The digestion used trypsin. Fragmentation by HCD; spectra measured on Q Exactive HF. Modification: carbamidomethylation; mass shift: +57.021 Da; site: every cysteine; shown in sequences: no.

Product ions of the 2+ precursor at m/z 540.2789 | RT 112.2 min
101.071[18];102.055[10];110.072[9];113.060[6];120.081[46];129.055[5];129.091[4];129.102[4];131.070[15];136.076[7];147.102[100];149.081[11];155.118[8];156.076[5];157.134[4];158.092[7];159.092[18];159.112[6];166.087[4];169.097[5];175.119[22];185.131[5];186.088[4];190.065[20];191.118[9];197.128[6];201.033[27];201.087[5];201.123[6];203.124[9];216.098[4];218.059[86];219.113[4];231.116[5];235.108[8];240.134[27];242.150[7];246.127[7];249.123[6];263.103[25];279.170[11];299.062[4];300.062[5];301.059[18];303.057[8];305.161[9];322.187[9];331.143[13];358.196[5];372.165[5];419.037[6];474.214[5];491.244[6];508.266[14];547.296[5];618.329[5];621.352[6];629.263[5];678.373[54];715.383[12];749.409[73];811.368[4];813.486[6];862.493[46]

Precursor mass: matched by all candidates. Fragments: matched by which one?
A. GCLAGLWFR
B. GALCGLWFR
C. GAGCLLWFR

(A)
The number of matched b and y ions is 9 for A, 6 for B and 5 for C.

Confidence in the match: 0.99
Interpreted peaks:
  120.08 imm. F
  158.09 y1-NH3
  159.09 imm. W
  175.12 y1
  190.07 a2
  218.06 b2
  242.15 internal-LAG
  305.16 y2-NH3
  322.19 y2
  331.14 b3
  491.24 y3-NH3
  508.27 y3
  621.35 y4
  678.37 y5
  749.41 y6
  862.49 y7